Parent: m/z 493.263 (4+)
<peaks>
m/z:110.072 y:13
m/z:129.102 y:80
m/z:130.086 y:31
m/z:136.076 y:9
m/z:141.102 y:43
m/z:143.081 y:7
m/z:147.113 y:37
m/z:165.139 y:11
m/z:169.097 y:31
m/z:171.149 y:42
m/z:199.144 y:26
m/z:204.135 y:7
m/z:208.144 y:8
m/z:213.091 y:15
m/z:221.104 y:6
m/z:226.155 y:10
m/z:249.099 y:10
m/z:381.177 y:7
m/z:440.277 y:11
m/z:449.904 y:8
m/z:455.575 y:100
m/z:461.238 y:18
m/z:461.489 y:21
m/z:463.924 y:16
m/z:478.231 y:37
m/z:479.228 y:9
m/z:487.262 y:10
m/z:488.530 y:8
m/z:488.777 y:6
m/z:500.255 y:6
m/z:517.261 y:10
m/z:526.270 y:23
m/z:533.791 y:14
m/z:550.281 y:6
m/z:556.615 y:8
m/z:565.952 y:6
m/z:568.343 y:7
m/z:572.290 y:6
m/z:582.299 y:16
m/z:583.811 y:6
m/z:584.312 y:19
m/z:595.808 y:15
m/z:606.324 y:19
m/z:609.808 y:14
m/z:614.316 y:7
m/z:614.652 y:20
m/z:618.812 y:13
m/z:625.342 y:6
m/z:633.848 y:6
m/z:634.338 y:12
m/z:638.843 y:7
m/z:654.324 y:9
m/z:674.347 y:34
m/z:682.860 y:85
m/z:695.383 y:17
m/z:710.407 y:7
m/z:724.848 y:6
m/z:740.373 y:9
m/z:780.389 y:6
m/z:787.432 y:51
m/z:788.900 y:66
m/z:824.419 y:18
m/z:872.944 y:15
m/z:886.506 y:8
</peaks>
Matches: {"KPPAPDPFARSSPRTSMK": 0.99}
PTMs: none; Elemental formula: C86H140N26O25S; Calculated monoisotopic mass: 1969.0204 Da; From protein: Rho-associated protein kinase 2 (Rock2, P70336); Species: Mus musculus; Observed mass: 1969.023 Da; Order not shown by the fragments: F8-M17
Fragment assignments: 129.102 -> y1-H2O | 130.086 -> y1-NH3 | 141.102 -> internal PA-CO | 147.113 -> y1 | 169.097 -> internal PA | 208.144 -> b2-H2O | 226.155 -> b2 | 381.177 -> internal PAPD | 455.575 -> y12^3 | 461.238 -> y17^4 | 461.489 -> y17^4 isotope | 478.231 -> internal PPAPD | 526.270 -> y14^3 | 582.299 -> y16^3 | 606.324 -> b6 | 614.652 -> y17^3 | 634.338 -> y11^2 | 674.347 -> y12-NH3^2 | 682.860 -> y12^2 | 740.373 -> y13^2 | 780.389 -> y14-NH3^2 | 788.900 -> y14^2 | 824.419 -> y15^2 | 872.944 -> y16^2

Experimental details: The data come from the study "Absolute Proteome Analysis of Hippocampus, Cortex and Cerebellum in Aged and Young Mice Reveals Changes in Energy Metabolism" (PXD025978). The specimen is from Mus musculus. Experimental condition: strain: C57BL/10J; extract: SDS lysate, MED FASP LysC and trypsin digest. Peptides were generated by digestion with trypsin. Which instrument and fragmentation? Q Exactive HF and HCD.